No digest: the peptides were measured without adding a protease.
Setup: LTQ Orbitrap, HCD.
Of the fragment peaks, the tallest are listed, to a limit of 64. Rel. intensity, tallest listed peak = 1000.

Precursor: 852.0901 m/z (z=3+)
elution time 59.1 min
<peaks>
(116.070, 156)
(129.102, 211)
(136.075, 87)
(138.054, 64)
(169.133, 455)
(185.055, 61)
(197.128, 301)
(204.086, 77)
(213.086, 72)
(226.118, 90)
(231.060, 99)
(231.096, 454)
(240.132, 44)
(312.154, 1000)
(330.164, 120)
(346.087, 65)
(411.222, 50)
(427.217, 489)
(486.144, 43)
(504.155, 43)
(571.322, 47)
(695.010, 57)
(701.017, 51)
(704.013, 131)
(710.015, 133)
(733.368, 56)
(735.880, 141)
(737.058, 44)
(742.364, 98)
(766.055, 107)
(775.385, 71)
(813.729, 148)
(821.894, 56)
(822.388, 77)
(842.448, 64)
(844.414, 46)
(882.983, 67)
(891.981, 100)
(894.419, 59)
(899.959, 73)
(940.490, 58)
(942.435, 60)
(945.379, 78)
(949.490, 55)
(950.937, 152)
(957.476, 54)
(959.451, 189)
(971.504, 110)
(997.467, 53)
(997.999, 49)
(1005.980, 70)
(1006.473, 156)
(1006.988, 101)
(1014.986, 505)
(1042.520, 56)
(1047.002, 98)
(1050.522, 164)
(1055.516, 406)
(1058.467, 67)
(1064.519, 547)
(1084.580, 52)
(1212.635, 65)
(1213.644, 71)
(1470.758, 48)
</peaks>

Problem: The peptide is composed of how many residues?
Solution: 23 residues long.

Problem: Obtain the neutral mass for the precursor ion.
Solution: Neutral mass = 3 × (m/z − 1.00728) = 2553.248 Da.

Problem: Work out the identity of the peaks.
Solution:
312.154: y3-H2O+
1064.519: b19++
1014.986: b18++
427.217: y4+
169.133: int. VP-CO
231.096: y2+
1055.516: b19-H2O++
197.128: int. VP
1006.473: b18-NH3++
116.070: y1+
950.937: b17++
330.164: y3+
231.060: b2+
945.379: b9+
213.086: y2-H2O+
1005.980: b18-H2O++
1058.467: b10+
346.087: b3+
821.894: b14++
411.222: int. VPVD
737.058: y20+++
486.144: b5-H2O+
504.155: b5+

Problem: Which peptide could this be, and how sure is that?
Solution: DDDGTGQKQIWRIEGSNKVPVDP, 99%